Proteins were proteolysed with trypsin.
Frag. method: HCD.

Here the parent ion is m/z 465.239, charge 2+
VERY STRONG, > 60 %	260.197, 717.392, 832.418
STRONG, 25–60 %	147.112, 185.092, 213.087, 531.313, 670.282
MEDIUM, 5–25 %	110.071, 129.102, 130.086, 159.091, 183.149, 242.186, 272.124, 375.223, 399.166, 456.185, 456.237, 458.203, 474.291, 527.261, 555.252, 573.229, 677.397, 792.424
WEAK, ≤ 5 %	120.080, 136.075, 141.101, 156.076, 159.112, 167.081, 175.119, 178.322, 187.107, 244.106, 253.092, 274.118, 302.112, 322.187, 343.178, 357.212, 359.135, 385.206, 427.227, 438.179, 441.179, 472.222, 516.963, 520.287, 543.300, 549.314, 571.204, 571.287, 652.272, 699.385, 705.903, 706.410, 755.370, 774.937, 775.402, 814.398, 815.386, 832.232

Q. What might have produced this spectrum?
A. {"PDWGVDLK": "99%"}

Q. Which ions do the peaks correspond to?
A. 129.102 = y1-H2O, 130.086 = y1-NH3, 147.112 = y1, 159.091 = Imm-W, 185.092 = a2, 213.087 = b2, 242.186 = y2-H2O, 244.106 = internal WG, 260.197 = y2, 272.124 = internal GVD, 274.118 = internal DW-CO, 302.112 = internal DW, 343.178 = internal WGV, 357.212 = y3-H2O, 359.135 = internal DWG, 375.223 = y3, 385.206 = internal GVDL, 399.166 = b3, 438.179 = b4-H2O, 456.185 = b4, 456.237 = precursor-H2O^2+, 458.203 = internal DWGV, 474.291 = y4, 527.261 = a5, 531.313 = y5, 555.252 = b5, 652.272 = b6-H2O, 670.282 = b6, 699.385 = y6-H2O, 717.392 = y6, 815.386 = y7-NH3, 832.418 = y7

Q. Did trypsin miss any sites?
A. Zero.

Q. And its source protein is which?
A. RHTO0S13e05160g1_1 (RHTO0S_13e05160g, A0A061BAT8, Rhodotorula toruloides), residues 294 to 301; number of other genes with the same peptide: 2.

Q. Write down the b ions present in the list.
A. b2, b3, b4, b5 and b6.

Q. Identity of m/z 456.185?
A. The signal at m/z 456.185 is annotated b4: the first 4 residues (PDWG), charge 1+.